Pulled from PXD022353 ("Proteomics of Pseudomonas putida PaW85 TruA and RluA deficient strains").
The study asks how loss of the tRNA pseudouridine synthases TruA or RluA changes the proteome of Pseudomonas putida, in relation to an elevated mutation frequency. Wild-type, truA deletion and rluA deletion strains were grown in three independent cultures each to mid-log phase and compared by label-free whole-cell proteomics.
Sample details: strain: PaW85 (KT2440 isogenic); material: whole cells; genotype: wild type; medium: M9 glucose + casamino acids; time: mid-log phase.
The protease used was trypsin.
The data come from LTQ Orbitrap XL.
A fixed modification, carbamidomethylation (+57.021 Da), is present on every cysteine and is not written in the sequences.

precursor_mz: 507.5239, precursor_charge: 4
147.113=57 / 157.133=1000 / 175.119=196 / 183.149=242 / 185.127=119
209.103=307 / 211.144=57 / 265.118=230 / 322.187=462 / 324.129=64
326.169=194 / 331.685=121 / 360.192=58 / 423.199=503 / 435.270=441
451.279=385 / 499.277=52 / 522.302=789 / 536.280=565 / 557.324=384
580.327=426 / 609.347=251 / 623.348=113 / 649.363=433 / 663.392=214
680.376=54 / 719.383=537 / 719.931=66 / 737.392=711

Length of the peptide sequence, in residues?
19 amino acid residues.

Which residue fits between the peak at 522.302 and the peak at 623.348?
The gap amounts to 101.046; the matching residue is threonine (T) at residue mass 101.048.

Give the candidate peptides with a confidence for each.
HADVILKPLDGMGGTSIFR (0.99)

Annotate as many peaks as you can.
- y4, 522.302
- y7, 737.392
- b5, 536.280
- y7-H2O, 719.383
- b4, 423.199
- y2, 322.187
- y3, 435.270
- b6, 649.363
- b11++, 580.327
- b2, 209.103
- int PL-CO, 183.149
- y1, 175.119
- int PLD, 326.169
- y6-H2O++, 331.685
- y5, 623.348
- b3, 324.129
- y7-H2O++, 360.192
- int PL, 211.144
- y6, 680.376